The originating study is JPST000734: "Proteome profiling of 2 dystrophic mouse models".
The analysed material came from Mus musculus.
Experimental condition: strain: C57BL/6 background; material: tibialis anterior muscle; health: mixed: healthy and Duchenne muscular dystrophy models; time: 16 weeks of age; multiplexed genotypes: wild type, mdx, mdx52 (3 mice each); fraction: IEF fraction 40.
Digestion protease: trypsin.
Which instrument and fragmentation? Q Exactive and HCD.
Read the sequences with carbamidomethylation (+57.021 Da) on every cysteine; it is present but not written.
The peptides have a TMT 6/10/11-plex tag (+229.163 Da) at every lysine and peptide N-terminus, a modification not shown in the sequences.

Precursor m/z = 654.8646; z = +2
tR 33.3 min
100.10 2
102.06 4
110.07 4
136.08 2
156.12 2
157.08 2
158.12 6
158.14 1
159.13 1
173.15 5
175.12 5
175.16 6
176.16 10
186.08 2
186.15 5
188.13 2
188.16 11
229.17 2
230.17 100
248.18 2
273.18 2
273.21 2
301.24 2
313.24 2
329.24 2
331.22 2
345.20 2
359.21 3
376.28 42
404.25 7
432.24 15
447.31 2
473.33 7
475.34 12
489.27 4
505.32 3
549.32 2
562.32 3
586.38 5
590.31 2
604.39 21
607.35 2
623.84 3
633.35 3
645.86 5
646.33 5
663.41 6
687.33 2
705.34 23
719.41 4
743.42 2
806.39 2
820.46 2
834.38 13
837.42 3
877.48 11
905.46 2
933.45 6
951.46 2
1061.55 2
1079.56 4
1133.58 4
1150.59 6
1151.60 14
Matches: {"W(+15.99)GTDEVK": "90%"}
Mods: oxidation on W1; Matched intensity: 64%; Bonds covered: 6 of 6; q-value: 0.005; Species: Mus musculus; Order not fixed by the main ion series: none
Ions assigned:
ion	m/z
E immonium	102.06
intact tag	230.17
y1	376.28
a1	404.25
b1	432.24
y2	475.34
b2	489.27
a3	562.32
y3-18	586.38
b3	590.31
y3	604.39
prec-18^2+	645.86
b4-18	687.33
b4	705.34
y4	719.41
a5	806.39
y5	820.46
b5	834.38
y6	877.48
a6	905.46
b6	933.45